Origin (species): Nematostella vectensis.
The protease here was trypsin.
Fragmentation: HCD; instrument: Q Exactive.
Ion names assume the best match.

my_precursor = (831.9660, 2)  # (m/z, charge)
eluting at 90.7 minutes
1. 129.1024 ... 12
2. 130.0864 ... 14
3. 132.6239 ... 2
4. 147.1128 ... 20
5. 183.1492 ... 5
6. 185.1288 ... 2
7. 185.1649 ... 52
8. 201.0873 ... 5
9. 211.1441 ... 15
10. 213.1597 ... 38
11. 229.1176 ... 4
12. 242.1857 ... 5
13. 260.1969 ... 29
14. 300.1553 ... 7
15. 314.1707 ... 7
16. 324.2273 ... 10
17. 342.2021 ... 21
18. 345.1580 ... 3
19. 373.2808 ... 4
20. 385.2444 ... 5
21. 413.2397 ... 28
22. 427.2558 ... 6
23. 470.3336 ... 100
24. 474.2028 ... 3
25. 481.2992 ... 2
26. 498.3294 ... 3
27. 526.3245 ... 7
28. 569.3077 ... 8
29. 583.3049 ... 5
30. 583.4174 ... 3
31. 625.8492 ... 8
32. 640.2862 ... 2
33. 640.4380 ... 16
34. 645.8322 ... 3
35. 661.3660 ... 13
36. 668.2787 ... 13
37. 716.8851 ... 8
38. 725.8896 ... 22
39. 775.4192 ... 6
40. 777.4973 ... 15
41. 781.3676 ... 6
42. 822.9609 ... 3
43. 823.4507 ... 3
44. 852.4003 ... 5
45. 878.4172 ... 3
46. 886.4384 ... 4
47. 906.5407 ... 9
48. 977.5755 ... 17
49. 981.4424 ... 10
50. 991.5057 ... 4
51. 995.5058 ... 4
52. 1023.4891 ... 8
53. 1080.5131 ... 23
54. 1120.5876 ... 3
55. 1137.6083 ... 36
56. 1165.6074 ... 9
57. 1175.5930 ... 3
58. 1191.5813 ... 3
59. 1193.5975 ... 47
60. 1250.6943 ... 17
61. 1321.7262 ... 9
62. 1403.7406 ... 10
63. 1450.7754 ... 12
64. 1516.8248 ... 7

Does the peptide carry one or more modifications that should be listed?
Yes. Modification list: carbamidomethylation on C6.

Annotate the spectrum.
{"147.1128": "y1 +K", "260.1969": "y2 +L", "373.2808": "y3 +L", "470.3336": "y4 +P", "583.4174": "y5 +I", "640.4380": "y6 +G", "777.4973": "y7 +H", "906.5407": "y8 +E", "977.5755": "y9 +A", "1137.6083": "y10 +C[+57.0215]", "569.3077": "y10++", "1250.6943": "y11 +L", "625.8492": "y11++", "1321.7262": "y12 +A", "661.3660": "y12++", "1450.7754": "y13 +E", "725.8896": "y13++", "775.4192": "y14++ +V", "213.1597": "b2 +LV", "342.2021": "b3 +E", "413.2397": "b4 +A", "526.3245": "b5 +L", "886.4384": "b8 +C[+57.0215]AE", "1023.4891": "b9 +H", "1080.5131": "b10 +G", "1193.5975": "b11 +I", "645.8322": "b12++ +P", "1403.7406": "b13 +L", "1516.8248": "b14 +L", "129.1024": "y1-H2O", "130.0864": "y1-NH3", "242.1857": "y2-H2O", "1120.5876": "y10-NH3", "716.8851": "y13-H2O++", "1175.5930": "b11-H2O", "185.1649": "a2", "385.2444": "a4", "498.3294": "a5", "1165.6074": "a11", "822.9609": "p-H2O++", "823.4507": "p-NH3++", "183.1492": "int IP-CO", "185.1288": "int AL", "201.0873": "int EA", "211.1441": "int IP", "229.1176": "int VE", "300.1553": "int VEA", "314.1707": "int EAL", "324.2273": "int IPL", "345.1580": "int ALC[+57.0215]", "474.2028": "int EALC[+57.0215]"}

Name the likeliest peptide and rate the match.
LVEALC[+57.0215]AEHGIPLLK
Assignment confidence: 0.99

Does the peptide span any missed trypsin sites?
Zero missed sites.

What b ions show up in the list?
b2, b3, b4, b5, b8, b9, b10, b11, b12, b13 and b14.